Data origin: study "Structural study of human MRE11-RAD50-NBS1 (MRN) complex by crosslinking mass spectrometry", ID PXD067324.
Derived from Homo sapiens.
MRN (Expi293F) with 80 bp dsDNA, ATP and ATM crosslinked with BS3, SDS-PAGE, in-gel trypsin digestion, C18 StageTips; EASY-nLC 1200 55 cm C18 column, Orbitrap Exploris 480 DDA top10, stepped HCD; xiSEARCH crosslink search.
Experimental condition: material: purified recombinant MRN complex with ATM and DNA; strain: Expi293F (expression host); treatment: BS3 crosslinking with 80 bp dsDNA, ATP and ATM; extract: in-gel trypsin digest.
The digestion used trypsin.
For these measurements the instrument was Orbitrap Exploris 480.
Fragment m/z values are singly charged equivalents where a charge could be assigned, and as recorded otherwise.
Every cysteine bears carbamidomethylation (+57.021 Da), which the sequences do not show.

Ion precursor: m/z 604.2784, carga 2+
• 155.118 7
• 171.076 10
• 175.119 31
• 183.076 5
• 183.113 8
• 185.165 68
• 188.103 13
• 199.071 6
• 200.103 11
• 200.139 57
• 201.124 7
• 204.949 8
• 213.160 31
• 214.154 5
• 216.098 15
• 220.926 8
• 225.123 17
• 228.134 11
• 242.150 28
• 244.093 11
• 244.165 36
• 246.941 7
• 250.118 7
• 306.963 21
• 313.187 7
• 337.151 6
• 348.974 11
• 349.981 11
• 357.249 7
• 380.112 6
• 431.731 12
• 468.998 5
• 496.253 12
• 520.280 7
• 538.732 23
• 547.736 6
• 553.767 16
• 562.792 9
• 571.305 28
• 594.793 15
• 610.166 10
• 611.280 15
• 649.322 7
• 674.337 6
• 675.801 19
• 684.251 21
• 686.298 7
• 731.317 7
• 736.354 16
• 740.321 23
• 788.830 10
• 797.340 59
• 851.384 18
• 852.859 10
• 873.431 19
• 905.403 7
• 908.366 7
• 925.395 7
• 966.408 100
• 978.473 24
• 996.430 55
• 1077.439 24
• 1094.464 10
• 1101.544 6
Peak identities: 244.165 is y2 | 357.249 is y3 | 520.280 is y4 | 649.322 is y5 | 736.354 is y6 | 851.384 is y7 | 966.408 is y8 | 1094.464 is y9 | 547.736 is y9^2 | 242.150 is b2 | 1077.439 is y9-NH3 | 538.732 is y9-H2O^2 | 225.123 is b2-NH3 | 214.154 is a2 | 380.112 is internal SEM(diox)
Likeliest peptide: LQDDSEM(diox)LPK - strong, 90%
PTMs: dioxidation on M7
Molecular formula: C49H82N12O21S
Error: -1.3 ppm
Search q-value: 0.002
Source protein: Nibrin (NBN, O60934)
Position in protein: 643-652
Species: Homo sapiens
Measured neutral mass: 1206.542 Da
Order not fixed by the main ion series: P9-K10